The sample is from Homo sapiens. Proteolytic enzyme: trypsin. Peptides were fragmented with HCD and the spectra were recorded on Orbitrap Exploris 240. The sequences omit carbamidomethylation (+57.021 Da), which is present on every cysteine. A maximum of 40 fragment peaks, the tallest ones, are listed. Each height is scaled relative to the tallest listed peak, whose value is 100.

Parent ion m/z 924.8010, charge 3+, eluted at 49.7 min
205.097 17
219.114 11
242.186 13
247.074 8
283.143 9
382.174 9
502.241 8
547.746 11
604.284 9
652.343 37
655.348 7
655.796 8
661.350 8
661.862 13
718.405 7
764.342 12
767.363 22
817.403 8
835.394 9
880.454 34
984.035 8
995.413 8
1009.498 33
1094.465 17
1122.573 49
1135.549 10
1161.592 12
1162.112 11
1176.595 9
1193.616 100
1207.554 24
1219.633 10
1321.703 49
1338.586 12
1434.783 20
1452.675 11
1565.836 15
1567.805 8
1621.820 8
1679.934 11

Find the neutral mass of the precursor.
2771.381 Da = 3 × (m/z − 1.00728).

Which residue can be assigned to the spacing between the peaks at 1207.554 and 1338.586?
The gap comes to 131.032. The residue that fits is methionine (M), residue mass 131.040.

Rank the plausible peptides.
GFMDGKQACVLMIKALELDSNLYR [firm]

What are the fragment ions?
b2 = 205.097; internal IK = 242.186; internal MD = 247.074; b10²⁺ = 547.746; b11²⁺ = 604.284; y5 = 652.343; y11²⁺ = 661.350; b7 = 764.342; y6 = 767.363; b15-NH3²⁺ = 817.403; y7 = 880.454; b9 = 995.413; y8 = 1009.498; b10 = 1094.465; y9 = 1122.573; y10-NH3 = 1176.595; y10 = 1193.616; b11 = 1207.554; y11 = 1321.703; b12 = 1338.586; y12 = 1434.783; y13 = 1565.836

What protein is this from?
Myosin-9 (MYH9, P35579), residues 732 to 755.

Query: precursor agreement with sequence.
The calculated m/z is 924.8009, so the error is +0.1 ppm.

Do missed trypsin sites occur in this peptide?
2 in total, after K6 and K14.